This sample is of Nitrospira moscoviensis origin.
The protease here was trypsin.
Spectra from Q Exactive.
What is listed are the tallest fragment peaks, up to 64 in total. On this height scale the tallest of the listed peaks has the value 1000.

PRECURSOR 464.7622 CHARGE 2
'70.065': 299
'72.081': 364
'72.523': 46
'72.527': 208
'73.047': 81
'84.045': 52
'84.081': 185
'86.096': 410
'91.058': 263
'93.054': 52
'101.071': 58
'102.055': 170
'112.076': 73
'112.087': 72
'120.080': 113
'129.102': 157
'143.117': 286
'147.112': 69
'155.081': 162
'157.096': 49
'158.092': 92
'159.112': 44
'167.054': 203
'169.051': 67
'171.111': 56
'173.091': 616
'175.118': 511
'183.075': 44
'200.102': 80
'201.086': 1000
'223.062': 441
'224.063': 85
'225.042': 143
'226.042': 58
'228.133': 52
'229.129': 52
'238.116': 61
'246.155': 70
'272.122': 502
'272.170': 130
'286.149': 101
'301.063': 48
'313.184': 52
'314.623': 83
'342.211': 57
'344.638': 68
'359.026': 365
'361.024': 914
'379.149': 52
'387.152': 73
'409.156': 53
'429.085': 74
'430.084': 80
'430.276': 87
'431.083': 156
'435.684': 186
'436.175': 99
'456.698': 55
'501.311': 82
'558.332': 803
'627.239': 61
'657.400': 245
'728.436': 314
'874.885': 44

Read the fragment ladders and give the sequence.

The precursor ion (m/z 464.7622, charge 2+) has a neutral mass of 927.510 Da.

Series: y; read from: C-terminus; start: water plus a proton (19.018):
y1 175.118: +156.100 = R
y2 246.155: +71.037 = A
y4 430.276: +184.121 = maybe A + L/I; order not shown
y5 501.311: +71.035 = A
y6 558.332: +57.021 = G
y7 657.400: +99.068 = V
y8 728.436: +71.036 = A
MH+ minus the last y ion: 200.08 = maybe A + E, or C + P; order not shown

b series from the N-terminal end, starting value H+ (1.007):
b2 201.086: +200.079 = maybe A + E, or C + P; order not shown
b3 272.122: +71.036 = A

Sequence with mass gaps: {200.079}AVGA{184.121}AR.

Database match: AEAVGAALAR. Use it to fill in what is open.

AE accounts for the 200.079 gap (calc. 200.080).
AL accounts for the 184.121 gap (calc. 184.121).
The peptide's calculated mass is 927.514 Da.

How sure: very strong, 99%
Peaks accounted for: 201.086 b2+ | 558.332 y6+ | 173.091 a2+ | 175.118 y1+ | 272.122 b3+ | 86.096 imm(L/I) | 72.081 imm(V) | 728.436 y8+ | 143.117 int(AV-CO) | 657.400 y7+ | 102.055 imm(E) | 129.102 int(VG-CO) | 158.092 y1-NH3+ | 430.276 y4+ | 501.311 y5+ | 200.102 int(GAA) | 112.087 imm(R-NH3) | 246.155 y2+ | 342.211 y3-NH3+ | 171.111 int(AV) | 84.045 imm(E-H2O) | 229.129 y2-NH3+ | 228.133 int(AVG) | 313.184 int(GAAL) | 157.096 int(VG) | 183.075 b2-H2O+